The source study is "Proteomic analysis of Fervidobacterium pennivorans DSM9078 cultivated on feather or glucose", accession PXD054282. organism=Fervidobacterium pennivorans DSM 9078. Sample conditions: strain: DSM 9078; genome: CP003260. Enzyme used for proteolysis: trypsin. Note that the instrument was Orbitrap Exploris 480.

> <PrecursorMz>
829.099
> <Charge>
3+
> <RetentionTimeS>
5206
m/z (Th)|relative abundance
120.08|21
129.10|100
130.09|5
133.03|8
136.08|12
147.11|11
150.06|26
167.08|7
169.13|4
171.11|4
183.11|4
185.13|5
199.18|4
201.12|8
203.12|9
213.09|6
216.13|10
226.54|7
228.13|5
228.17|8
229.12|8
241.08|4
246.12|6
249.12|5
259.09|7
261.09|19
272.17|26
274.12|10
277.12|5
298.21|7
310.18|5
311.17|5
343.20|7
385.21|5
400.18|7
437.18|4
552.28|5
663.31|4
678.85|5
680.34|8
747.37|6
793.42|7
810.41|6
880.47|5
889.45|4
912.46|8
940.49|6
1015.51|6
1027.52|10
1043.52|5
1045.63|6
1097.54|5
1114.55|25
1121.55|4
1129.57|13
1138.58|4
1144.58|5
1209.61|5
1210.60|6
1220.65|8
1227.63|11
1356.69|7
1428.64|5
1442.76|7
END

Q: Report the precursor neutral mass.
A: 2484.275 Da, obtained as 3 × (m/z − 1.00728).

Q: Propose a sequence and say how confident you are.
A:
1. VKDLTEDEISKISSFIQQNYK	0.99

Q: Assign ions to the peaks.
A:
120.08  Imm-F
129.10  y1-H2O
130.09  y1-NH3
136.08  Imm-Y
147.11  y1
228.17  b2
310.18  y2
343.20  b3
552.28  y4
663.31  y5-NH3
680.34  y5
793.42  y6
940.49  y7
1015.51  y17(2+)
1027.52  y8
1043.52  b9
1114.55  y9
1129.57  y19(2+)
1209.61  y10-H2O
1210.60  y10-NH3
1227.63  y10
1442.76  y12

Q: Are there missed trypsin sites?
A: n = 2; after K2 and K11.

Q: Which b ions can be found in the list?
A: b2, b3 and b9.

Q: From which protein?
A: Small ribosomal subunit protein uS13 (rpsM, H9UD72), residues 45 to 65.

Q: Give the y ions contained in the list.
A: y1, y2, y4, y5, y6, y7, y8, y9, y10, y12, y17 and y19.